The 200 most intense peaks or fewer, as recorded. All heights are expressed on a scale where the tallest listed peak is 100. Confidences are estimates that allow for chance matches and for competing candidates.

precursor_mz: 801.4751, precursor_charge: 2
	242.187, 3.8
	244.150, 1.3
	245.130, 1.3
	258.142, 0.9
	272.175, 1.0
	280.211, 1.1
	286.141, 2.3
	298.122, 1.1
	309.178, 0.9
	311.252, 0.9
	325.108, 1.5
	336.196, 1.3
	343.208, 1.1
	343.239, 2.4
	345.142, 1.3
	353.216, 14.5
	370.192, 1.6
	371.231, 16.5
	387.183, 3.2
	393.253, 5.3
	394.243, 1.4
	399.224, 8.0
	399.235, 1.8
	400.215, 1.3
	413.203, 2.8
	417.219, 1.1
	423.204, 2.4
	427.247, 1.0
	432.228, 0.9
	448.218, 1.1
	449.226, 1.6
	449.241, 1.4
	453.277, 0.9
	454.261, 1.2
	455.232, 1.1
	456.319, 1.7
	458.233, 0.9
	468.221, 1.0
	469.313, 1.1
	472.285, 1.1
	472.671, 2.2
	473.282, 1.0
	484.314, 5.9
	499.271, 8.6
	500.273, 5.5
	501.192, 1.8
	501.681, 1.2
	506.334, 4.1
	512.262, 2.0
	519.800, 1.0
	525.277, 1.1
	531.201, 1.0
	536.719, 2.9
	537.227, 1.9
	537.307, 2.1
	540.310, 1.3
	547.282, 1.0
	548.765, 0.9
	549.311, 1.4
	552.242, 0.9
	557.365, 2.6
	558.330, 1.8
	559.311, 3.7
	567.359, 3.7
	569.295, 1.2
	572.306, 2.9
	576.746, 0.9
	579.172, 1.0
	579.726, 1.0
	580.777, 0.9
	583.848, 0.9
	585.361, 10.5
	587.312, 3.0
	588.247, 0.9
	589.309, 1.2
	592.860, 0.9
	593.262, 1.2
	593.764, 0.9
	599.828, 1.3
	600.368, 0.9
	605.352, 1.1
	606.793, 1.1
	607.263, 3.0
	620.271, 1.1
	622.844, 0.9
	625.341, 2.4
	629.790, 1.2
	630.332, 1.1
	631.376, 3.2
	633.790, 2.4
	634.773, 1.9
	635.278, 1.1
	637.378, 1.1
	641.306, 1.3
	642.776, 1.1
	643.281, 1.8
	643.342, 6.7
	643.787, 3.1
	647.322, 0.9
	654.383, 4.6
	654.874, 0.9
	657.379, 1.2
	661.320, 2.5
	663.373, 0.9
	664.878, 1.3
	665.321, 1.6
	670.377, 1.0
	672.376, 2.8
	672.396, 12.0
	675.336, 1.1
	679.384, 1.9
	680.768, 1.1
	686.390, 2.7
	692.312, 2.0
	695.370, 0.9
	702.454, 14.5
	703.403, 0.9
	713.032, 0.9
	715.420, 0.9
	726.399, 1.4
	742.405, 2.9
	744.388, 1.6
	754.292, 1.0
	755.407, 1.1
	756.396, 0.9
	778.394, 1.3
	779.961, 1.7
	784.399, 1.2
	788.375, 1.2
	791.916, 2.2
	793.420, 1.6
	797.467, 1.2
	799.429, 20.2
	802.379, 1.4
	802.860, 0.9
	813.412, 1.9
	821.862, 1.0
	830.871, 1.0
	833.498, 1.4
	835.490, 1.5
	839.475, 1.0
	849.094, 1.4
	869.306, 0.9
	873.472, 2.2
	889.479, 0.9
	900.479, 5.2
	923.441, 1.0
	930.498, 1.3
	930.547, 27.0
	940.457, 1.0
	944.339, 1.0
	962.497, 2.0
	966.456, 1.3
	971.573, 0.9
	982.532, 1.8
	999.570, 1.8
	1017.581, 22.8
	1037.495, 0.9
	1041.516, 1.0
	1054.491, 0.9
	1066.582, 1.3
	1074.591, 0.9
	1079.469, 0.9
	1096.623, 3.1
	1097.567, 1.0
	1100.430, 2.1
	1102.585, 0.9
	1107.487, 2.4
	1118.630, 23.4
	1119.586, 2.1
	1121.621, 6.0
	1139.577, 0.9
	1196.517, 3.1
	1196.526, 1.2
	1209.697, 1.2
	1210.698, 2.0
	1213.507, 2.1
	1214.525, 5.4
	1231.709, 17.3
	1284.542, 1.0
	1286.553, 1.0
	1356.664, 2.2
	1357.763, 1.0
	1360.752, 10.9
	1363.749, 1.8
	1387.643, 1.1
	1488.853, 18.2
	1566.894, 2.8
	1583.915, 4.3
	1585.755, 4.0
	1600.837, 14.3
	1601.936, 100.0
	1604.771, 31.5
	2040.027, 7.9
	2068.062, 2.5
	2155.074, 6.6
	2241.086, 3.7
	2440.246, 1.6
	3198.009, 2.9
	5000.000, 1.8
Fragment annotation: b2 = 242.187; int. TSP = 286.141; a3 = 343.239; b3-18 = 353.216; b3 = 371.231; y3 = 393.253; int. ITSP = 399.224; a4 = 456.319; b4 = 484.314; b9^2+ = 499.271; y4 = 506.334; a5 = 557.365; b5-18 = 567.359; b5 = 585.361; b11^2+ = 605.352; b6-18 = 654.383; b12-17^2+ = 670.377; y12-17^2+ = 672.376; b6 = 672.396; y6 = 702.454; y7 = 833.498; b8 = 900.479; y8 = 930.547; y9-18 = 999.570; y9 = 1017.581; b10 = 1096.623; y10 = 1118.630; b11 = 1209.697; y11 = 1231.709; y12 = 1360.752; y13 = 1488.853; prec = 1601.936
First choice: LKEITSPMPVIFVK
Match probability: 99%
Elemental formula: C76H128N16O19S
Calculated monoisotopic mass: 1600.9262 Da
Bond coverage: 11 of 13
Likely also present: C[+57.0215]SSEDLDHGVLAVGYGVANDPVK/3 at m/z 801.39, with y5 = 572.306; b5 = 579.172; y6 = 643.342; y8 = 799.429; b8 = 944.339; y9 = 962.497; b10 = 1100.430; y21 = 2155.074

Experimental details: The sample originates from Adineta vaga. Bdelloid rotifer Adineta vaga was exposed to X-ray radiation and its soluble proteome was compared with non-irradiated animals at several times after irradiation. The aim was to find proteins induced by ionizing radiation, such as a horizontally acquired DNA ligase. Sample details: material: whole animal soluble protein extract. The protease here was trypsin. Tandem mass spectra were obtained on timsTOF Pro.